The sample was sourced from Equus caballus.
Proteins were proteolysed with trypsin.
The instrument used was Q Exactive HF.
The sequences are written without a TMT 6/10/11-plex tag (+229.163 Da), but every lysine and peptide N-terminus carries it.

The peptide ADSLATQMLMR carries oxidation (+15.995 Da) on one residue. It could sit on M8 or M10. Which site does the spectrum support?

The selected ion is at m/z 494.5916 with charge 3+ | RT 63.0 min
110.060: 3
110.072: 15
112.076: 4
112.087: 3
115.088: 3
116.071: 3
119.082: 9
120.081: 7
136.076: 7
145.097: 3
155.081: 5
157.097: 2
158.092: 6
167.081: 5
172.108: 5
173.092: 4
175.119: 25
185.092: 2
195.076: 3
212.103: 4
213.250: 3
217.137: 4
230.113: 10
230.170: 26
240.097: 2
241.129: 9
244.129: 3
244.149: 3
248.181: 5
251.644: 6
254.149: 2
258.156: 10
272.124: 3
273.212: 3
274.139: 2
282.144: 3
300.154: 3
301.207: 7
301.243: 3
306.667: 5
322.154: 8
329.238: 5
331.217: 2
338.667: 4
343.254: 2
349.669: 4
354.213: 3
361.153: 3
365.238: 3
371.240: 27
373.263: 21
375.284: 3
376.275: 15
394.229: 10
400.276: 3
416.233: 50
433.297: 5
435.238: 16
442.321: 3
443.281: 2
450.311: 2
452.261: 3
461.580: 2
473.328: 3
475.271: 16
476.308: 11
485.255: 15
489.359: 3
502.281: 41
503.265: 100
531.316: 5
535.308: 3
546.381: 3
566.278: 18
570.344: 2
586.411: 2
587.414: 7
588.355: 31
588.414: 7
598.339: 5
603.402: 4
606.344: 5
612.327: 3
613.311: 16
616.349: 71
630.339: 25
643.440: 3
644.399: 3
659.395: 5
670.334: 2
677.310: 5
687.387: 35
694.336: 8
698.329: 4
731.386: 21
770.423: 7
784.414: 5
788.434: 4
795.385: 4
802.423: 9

Modified at M10: ADSLATQMLM[Oxidation]R. For y(2) at 322.154 and y(3) at 435.238, M10 gives a match and placement on M8 gives none.

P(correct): 99%
Identified fragments: y(1) (175.119) | y(2) (322.154) | y(3) (435.238) | y(4) (566.278) | y(5) (694.336) | y(6) (795.385) | b(1) (301.207) | b(2) (416.233) | b(3) (503.265) | b(4) (616.349) | b(5) (687.387) | b(6) (788.434) | y(1)-NH3 (158.092) | y(2)-CH4SO (258.156) | y(3)-CH4SO (371.240) | y(4)-CH4SO (502.281) | y(5)-CH4SO (630.339) | y(5)-NH3 (677.310) | y(6)-CH4SO (731.386) | y(7)-CH4SO (802.423) | b(3)-H2O (485.255) | b(4)-H2O (598.339) | b(6)-H2O (770.423) | a(1) (273.212) | a(3) (475.271) | a(4) (588.355) | a(5) (659.395) | int AT-CO (145.097) | int AT-H2O (155.081) | int AT (173.092) | int TQ-H2O (212.103) | int TQ (230.113) | int TQM (361.153) | imm(R-NH3) (112.087) | whole tag (230.170)